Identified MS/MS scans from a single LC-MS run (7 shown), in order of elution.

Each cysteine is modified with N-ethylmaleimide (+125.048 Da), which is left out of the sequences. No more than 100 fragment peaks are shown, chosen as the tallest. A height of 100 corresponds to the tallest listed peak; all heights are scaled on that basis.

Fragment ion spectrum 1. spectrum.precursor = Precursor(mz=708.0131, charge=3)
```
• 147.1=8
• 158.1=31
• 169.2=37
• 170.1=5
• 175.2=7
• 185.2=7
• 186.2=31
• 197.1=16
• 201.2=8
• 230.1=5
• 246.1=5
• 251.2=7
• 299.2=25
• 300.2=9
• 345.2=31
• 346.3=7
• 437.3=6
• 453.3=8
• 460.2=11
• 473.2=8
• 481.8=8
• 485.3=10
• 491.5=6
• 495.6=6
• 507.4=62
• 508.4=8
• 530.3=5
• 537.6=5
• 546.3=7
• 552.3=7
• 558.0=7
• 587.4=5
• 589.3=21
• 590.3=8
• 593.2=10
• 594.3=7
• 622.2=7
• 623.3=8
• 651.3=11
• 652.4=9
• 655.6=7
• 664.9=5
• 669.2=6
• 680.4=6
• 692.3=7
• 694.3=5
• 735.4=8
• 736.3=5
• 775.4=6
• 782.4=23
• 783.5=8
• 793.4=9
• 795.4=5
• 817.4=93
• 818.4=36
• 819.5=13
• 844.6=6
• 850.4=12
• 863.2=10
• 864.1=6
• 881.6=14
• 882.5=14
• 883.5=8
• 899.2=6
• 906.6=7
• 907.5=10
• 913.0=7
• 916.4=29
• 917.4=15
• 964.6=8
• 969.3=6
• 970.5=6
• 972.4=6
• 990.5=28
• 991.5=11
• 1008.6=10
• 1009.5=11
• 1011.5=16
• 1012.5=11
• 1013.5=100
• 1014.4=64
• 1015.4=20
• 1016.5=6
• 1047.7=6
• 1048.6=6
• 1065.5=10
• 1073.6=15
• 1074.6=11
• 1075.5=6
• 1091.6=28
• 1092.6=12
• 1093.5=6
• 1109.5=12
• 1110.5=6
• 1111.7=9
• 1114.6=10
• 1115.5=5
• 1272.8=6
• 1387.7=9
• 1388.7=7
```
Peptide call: NALVSHLDGTTPVCEDIGR
Conf.: 99%
Modified residues: only the fixed ones | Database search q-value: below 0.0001 | Measured neutral mass: 2121.017 Da
What each peak is:
158.1 a2
169.2 b2-NH3
175.2 y1
186.2 b2
299.2 b3
345.2 y3
460.2 y4
485.3 b5
507.4 y8^2
558.0 y9^2
589.3 y5
590.3 y5 iso1
694.3 y12^2
735.4 b7
817.4 y6
818.4 y6 iso1
850.4 b8
863.2 y15^2
907.5 b9
916.4 y7
917.4 y7 iso1
990.5 b10-H2O
991.5 b10-H2O iso1
1008.6 b10
1013.5 y8
1014.4 y8 iso1
1091.6 b11-H2O
1092.6 b11-H2O iso1
1109.5 b11
1110.5 b11 iso1
1114.6 y9
1115.5 y9 iso1
1387.7 y12
1388.7 y12 iso1

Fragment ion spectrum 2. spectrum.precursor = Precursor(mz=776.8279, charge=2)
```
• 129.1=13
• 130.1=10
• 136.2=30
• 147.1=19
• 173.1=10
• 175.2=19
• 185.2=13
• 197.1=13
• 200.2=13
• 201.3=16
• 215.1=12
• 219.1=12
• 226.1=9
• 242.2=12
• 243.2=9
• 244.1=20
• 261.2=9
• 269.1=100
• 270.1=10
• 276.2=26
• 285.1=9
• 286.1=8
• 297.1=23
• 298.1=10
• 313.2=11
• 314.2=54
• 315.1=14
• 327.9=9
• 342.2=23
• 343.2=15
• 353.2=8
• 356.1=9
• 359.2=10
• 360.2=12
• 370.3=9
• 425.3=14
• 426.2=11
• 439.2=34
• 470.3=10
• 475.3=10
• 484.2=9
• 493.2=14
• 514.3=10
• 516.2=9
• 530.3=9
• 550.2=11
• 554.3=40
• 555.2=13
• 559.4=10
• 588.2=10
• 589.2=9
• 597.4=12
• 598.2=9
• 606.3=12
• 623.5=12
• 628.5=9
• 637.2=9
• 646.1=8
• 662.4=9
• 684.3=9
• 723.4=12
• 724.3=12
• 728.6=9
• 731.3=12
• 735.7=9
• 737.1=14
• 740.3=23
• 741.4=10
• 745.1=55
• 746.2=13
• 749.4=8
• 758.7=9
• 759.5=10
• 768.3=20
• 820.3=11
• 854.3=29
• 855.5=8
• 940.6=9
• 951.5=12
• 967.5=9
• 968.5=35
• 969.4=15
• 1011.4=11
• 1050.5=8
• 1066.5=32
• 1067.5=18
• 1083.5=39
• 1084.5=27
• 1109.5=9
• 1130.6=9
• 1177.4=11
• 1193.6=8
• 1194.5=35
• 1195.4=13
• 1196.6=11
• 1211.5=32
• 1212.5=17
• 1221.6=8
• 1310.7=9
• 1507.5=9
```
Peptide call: CLQDNNWDYTR
Conf.: 99%
Modified residues: only the fixed ones | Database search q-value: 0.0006 | Measured neutral mass: 1551.641 Da
What each peak is:
136.2 immonium Y
175.2 y1
276.2 y2
314.2 a2
342.2 b2
439.2 y3
470.3 b3
554.3 y4
555.2 y4 iso1
606.3 y9^2
723.4 y5-NH3
740.3 y5
741.4 y5 iso1
854.3 y6
855.5 y6 iso1
968.5 y7
969.4 y7 iso1
1066.5 y8-NH3
1067.5 y8-NH3 iso1
1083.5 y8
1084.5 y8 iso1
1193.6 y9-H2O
1194.5 y9-NH3
1195.4 y9-NH3 iso1
1211.5 y9
1212.5 y9 iso1

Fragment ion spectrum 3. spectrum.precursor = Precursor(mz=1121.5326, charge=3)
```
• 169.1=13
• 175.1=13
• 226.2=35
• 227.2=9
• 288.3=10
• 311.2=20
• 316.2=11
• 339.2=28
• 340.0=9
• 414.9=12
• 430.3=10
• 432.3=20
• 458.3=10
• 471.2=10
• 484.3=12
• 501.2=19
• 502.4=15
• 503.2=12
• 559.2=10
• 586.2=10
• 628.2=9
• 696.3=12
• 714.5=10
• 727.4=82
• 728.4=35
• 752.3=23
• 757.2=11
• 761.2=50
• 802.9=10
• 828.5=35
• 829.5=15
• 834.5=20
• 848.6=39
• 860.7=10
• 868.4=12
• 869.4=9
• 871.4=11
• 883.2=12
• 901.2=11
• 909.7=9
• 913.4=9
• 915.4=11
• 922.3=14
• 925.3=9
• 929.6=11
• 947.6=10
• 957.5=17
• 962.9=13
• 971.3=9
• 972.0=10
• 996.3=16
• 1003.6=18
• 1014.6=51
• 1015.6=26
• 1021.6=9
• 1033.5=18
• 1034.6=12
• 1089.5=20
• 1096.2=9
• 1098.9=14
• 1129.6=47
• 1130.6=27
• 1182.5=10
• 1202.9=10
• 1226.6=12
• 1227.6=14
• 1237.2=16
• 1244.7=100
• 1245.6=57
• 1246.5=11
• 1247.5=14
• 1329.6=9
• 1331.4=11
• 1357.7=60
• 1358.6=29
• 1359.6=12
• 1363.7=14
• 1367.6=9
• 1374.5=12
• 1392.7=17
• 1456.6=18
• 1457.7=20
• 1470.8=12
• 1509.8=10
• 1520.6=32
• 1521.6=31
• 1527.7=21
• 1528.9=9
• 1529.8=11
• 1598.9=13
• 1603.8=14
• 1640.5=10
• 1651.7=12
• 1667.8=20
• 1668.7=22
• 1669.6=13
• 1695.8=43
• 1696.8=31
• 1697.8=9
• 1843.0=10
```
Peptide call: QFRPPM[+15.9949]GGYCIEFPAGLIDDGETPEAAALR
Conf.: 99%
Modified residues: oxidation on M6 | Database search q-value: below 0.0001 | Species: Homo sapiens | Measured neutral mass: 3361.576 Da
What each peak is:
175.1 y1
288.3 y2
414.9 y8^2
430.3 y4
432.3 b3
484.3 y5-NH3
501.2 y5
696.3 b11^2
727.4 y7
728.4 y7 iso1
761.2 b12^2
828.5 y8
829.5 y8 iso1
834.5 b13^2
848.6 y17^2
883.2 b14^2
909.7 b15-H2O^2
922.3 y18^2
957.5 y9
1003.6 b17^2
1014.6 y10
1015.6 y10 iso1
1033.5 b9-NH3
1034.6 b9-NH3 iso1
1129.6 y11
1130.6 y11 iso1
1226.6 y12-H2O
1227.6 y12-NH3
1244.7 y12
1245.6 y12 iso1
1357.7 y13
1358.6 y13 iso1
1367.6 b24^2
1470.8 y14
1520.6 b12
1521.6 b12 iso1
1527.7 y15
1528.9 y15 iso1
1598.9 y16
1667.8 b13
1668.7 b13 iso1
1695.8 y17
1696.8 y17 iso1
1843.0 y18

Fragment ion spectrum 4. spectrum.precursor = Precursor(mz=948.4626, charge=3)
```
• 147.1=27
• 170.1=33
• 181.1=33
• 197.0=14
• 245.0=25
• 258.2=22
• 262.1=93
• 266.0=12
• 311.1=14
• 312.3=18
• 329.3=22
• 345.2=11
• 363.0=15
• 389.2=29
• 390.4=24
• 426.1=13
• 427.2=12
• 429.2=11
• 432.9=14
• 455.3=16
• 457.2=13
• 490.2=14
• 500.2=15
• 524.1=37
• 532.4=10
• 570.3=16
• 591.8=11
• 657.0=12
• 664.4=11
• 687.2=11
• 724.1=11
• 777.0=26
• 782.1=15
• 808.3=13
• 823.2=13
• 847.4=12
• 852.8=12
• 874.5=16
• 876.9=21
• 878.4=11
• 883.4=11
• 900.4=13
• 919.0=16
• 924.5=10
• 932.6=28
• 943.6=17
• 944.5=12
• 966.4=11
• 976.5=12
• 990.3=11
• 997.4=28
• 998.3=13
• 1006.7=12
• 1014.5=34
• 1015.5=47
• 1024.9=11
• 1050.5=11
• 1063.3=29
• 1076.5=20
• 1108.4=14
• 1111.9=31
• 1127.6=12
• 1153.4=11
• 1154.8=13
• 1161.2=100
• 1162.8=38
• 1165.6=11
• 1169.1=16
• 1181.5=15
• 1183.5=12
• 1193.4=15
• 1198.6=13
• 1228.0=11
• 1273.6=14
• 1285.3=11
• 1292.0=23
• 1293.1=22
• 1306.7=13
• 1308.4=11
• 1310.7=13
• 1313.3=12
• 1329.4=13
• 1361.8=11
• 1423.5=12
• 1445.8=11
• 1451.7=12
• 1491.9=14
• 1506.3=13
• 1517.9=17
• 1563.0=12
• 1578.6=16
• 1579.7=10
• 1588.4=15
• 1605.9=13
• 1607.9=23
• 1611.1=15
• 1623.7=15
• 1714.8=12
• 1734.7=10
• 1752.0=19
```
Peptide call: NM[+15.9949]FDPVMEIGDQWHLAIQEAILEK
Conf.: 99%
Modified residues: oxidation on M2 | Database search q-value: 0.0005 | Species: Homo sapiens | Measured neutral mass: 2842.366 Da
What each peak is:
147.1 y1
245.0 b2-NH3
258.2 y2-H2O
262.1 b2
389.2 y3
524.1 b4
847.4 y14^2
932.6 y16^2
943.6 y8
944.5 y8 iso1
997.4 y17^2 or y9-NH3
1014.5 y9
1076.5 b9-NH3
1111.9 y19^2
1127.6 y10
1228.0 b21^2

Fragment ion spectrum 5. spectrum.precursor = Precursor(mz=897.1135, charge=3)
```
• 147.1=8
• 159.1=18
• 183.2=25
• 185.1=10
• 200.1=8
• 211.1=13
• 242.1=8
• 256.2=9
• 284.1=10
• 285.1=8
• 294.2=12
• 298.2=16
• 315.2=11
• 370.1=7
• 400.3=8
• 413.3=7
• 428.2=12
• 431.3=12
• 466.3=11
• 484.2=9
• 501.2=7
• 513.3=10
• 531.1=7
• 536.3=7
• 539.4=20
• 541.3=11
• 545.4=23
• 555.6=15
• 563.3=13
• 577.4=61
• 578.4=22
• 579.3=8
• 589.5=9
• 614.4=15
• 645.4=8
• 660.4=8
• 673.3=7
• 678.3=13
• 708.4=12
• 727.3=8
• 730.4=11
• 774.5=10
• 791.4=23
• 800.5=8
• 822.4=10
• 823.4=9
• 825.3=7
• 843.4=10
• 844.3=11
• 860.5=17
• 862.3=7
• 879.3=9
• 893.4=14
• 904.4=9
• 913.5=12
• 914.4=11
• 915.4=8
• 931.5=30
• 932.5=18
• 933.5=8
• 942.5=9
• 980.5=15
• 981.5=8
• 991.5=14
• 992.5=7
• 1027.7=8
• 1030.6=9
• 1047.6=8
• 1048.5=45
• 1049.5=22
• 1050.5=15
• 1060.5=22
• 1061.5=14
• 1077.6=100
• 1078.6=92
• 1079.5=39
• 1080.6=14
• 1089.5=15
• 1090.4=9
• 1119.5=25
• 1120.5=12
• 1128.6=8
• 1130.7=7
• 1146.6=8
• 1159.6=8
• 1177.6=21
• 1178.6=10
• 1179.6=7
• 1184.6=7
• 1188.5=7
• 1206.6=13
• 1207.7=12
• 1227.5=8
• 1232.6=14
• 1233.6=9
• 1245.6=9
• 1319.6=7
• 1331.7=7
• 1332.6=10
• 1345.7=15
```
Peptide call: AQDIEAGDGTTSVVIIAGSLLDSCTK
Conf.: 99%
Modified residues: only the fixed ones | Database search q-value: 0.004 | Measured neutral mass: 2688.319 Da
What each peak is:
147.1 y1
200.1 b2
298.2 b3-NH3
315.2 b3
428.2 b4
563.3 y4
614.4 b13-H2O^2
660.4 y5-H2O
678.3 y5
791.4 y6
800.5 b8
893.4 b19^2
904.4 y7
991.5 y8
992.5 y8 iso1
1030.6 y9-H2O
1048.5 y9
1049.5 y9 iso1
1119.5 y10
1120.5 y10 iso1
1128.6 b12-H2O
1146.6 b12
1188.5 y23^2
1232.6 y11
1233.6 y11 iso1
1245.6 b13 or y24^2
1345.7 y12

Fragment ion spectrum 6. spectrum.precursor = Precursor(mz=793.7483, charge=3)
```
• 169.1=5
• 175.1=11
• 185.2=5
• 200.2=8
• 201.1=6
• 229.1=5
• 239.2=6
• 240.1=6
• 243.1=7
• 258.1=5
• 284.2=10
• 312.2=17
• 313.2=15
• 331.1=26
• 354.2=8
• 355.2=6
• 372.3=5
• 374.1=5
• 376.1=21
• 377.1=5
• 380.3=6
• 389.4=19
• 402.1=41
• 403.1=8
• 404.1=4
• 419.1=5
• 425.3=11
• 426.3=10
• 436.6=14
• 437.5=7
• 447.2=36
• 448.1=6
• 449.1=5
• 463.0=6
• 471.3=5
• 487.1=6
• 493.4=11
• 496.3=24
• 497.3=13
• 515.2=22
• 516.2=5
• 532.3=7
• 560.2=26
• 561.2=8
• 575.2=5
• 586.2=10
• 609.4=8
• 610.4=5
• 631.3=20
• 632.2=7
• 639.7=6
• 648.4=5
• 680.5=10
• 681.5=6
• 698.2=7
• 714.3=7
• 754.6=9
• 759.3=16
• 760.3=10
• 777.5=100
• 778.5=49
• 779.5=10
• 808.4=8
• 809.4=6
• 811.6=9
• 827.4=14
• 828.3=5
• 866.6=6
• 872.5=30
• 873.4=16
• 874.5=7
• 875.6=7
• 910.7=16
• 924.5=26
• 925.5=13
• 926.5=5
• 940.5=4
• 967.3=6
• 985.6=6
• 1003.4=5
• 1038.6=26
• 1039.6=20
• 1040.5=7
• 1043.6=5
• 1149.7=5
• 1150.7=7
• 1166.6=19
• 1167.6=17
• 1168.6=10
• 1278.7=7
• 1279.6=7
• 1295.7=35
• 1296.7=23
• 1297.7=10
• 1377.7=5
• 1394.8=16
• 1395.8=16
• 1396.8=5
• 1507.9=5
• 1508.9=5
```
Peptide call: CM[+15.9949]ALAQLLVEQNFPAIAIHR
Conf.: 99%
Modified residues: oxidation on M2 | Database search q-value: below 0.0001 | Measured neutral mass: 2378.223 Da
What each peak is:
175.1 y1
312.2 y2
376.1 b2
377.1 b2 iso1
389.4 y7^2
419.1 a3
425.3 y3
447.2 b3
448.1 b3 iso1
463.0 y8^2
493.4 b8^2
496.3 y4
532.3 a4
560.2 b4
561.2 b4 iso1
609.4 y5
631.3 b5
632.2 b5 iso1
648.4 y11^2
680.5 y6
681.5 y6 iso1
754.6 y13^2
759.3 b6
760.3 b6 iso1
777.5 y7
778.5 y7 iso1
872.5 b7
873.4 b7 iso1
910.7 y16^2
924.5 y8
925.5 y8 iso1
967.3 y17^2
985.6 b8
1038.6 y9
1039.6 y9 iso1
1166.6 y10
1278.7 y11-NH3
1279.6 y11-NH3 iso1
1295.7 y11
1296.7 y11 iso1
1394.8 y12
1395.8 y12 iso1
1507.9 y13
1508.9 y13 iso1

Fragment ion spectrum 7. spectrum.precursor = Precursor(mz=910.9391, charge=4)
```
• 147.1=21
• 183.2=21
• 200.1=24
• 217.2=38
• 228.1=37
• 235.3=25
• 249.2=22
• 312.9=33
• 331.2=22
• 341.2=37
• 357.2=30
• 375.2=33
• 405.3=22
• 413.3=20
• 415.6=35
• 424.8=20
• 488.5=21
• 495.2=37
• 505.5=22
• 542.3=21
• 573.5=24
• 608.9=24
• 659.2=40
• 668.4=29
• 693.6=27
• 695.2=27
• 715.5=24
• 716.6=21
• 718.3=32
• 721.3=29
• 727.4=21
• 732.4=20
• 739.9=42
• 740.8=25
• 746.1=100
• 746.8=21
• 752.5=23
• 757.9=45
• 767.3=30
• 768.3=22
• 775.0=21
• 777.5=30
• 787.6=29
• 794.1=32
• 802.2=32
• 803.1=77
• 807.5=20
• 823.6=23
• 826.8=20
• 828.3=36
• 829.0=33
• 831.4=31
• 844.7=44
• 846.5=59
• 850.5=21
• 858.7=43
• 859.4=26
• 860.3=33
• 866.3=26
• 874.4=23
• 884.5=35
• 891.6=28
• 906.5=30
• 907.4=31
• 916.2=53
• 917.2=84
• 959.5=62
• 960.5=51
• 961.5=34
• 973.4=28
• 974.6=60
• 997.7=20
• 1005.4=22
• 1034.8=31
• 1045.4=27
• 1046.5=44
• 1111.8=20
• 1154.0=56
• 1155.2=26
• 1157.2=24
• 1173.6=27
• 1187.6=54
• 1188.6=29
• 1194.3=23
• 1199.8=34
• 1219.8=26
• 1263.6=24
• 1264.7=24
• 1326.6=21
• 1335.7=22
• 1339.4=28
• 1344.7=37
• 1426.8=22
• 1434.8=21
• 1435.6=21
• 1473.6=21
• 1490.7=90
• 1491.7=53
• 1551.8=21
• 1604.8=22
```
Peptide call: KLDTNSDGQLDFSEFLNLIGGLAM[+15.9949]ACHDSFLK
Conf.: 99%
Modified residues: oxidation on M24 | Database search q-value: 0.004 | Species: Homo sapiens | Measured neutral mass: 3639.727 Da
What each peak is:
147.1 y1
357.2 b3
659.2 b6
746.1 y13^2 or y6
831.4 b8
916.2 y16^2
959.5 b9
974.6 y7
1045.4 y8
1046.5 y18^2
1154.0 y20^2
1187.6 b11
1188.6 b11 iso1
1263.6 y10
1264.7 y10 iso1
1473.6 y13-NH3
1490.7 y13

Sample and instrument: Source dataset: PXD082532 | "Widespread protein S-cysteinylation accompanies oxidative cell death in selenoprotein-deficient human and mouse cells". The study's record names Homo sapiens and Mus musculus. The study asks whether disrupting selenocysteine metabolism upstream of GPX4 drives oxidative cell death, measuring protein S-cysteinylation. PSTK-knockout human HT-1080 cells and Txnrd1-knockout mouse Pfa1 cells were treated with or without buthionine sulfoximine to deplete glutathione, in the presence of liproxstatin-1, and cysteinylated, NEM-capped and unmodified cysteines were quantified in the same run. Conditions of this sample: extract: in-gel tryptic digest. Digestion was done with trypsin. Fragmentation was carried out by HCD, with Orbitrap Fusion Lumos as the instrument. Fragment masses are of low resolution, good to about 0.5 m/z.